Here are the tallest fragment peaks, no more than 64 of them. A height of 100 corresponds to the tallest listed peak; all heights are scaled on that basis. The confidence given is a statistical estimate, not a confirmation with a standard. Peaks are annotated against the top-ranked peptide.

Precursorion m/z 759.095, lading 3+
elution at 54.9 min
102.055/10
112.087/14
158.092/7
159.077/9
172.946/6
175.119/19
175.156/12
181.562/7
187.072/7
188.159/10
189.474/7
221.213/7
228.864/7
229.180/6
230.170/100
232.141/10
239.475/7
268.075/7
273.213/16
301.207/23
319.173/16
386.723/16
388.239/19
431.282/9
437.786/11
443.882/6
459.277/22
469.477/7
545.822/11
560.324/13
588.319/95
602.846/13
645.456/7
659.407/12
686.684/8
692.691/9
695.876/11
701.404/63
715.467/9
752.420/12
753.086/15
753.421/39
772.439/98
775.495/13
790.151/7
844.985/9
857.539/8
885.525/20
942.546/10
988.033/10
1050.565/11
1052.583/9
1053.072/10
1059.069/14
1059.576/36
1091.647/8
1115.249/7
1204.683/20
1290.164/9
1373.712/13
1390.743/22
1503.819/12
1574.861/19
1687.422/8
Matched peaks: y1 +R at 175.119 | y2 +G at 232.141 | y3 +S at 319.173 | y5 +VK[TMT6plex] at 775.495 | y6^2 +V at 437.786 | y8^2 +SE at 545.822 | y9 +N at 1204.683 | y9^2 at 602.846 | y11 +GE at 1390.743 | y11^2 at 695.876 | y12 +L at 1503.819 | y12^2 at 752.420 | y13 +A at 1574.861 | y17^2 at 988.033 | b1 +[TMT6plex]-A at 301.207 | b2 +S at 388.239 | b3 +A at 459.277 | b4 +E at 588.319 | b5 +L at 701.404 | b6 +A at 772.439 | b7 +L at 885.525 | b8 +G at 942.546 | y1-NH3 at 158.092 | y4-NH3 at 659.407 | y6-NH3 at 857.539 | y11-NH3 at 1373.712 | a1 at 273.213 | a3 at 431.282 | a4 at 560.324 | precursor-H2O^3 at 753.086 | precursor-NH3^3 at 753.421 | int. SA at 159.077 | int. GE at 187.072 | Imm-E at 102.055 | Imm-R-NH3 at 112.087 | whole tag at 230.170
Shortlist:
1. [TMT6plex]-ASAELALGENSEVVK[TMT6plex]SGR, very high
Elemental formula: C91[13C]8H169N25[15N]2O33
Intensity explained: 76%
Backbone bonds with an ion: 15 of 17
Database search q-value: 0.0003

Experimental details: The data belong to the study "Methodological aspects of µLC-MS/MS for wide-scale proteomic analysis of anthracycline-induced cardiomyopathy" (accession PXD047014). Sample origin: Oryctolagus cuniculus. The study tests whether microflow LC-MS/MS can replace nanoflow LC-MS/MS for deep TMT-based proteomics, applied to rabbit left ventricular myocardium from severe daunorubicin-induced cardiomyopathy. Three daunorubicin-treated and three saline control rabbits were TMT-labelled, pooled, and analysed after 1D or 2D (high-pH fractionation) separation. Sample details: strain: New Zealand White; material: left ventricular myocardium; tmt channels: daunorubicin-treated and saline control, 3 animals each. Digestion enzyme: trypsin. Instrument and fragmentation method: Q Exactive, HCD.